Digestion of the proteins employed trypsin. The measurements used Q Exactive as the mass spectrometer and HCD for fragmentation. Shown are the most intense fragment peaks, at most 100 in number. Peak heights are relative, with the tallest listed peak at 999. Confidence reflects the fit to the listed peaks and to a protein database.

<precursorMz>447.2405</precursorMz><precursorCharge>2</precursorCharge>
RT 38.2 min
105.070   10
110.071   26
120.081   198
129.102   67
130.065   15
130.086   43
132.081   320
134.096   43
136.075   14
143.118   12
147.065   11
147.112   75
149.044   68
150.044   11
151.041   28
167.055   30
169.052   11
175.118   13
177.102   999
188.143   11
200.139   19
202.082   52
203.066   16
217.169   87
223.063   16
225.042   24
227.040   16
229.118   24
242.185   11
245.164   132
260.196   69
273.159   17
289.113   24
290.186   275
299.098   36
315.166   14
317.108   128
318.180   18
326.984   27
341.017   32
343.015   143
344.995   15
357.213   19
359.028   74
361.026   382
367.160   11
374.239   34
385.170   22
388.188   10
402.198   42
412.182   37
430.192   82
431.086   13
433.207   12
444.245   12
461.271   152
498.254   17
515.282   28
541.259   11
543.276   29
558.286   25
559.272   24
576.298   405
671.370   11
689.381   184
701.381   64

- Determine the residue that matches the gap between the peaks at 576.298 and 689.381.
  Gap 113.083: leucine or isoleucine (L/I), residue mass 113.084.

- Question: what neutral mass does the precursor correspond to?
  892.466 Da, where the mass equals 2 times (m/z − 1.00728).

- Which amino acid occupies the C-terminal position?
  Lysine [K].

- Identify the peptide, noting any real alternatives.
  1. [Carbamidomethyl]-FLDSNIK (0.85)

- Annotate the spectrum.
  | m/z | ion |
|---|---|
| 177.102 | a1 |
| 576.298 | y5 |
| 290.186 | a2 |
| 120.081 | Imm-F |
| 689.381 | y6 |
| 461.271 | y4 |
| 317.108 | int. DSN |
| 430.192 | int. LDSN |
| 147.112 | y1 |
| 260.196 | y2 |
| 129.102 | y1-H2O |
| 202.082 | int. SN |
| 130.086 | y1-NH3 |
| 299.098 | int. DSN-H2O |
| 374.239 | y3 |
| 558.286 | y5-H2O |
| 559.272 | y5-NH3 |
| 229.118 | int. LD |
| 357.213 | y3-NH3 |
| 318.180 | b2 |
| 203.066 | int. DS |
| 315.166 | int. SNI |
| 433.207 | b3 |
| 444.245 | y4-NH3 |
| 671.370 | y6-H2O |
| 242.185 | y2-H2O |

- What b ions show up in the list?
  b2 and b3.

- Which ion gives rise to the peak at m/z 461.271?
  m/z 461.271 is assigned as y4, that is, the last 4 residues (SNIK), charge 1+.

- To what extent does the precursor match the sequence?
  Against the calculated m/z of 447.2400, the error is +1.1 ppm.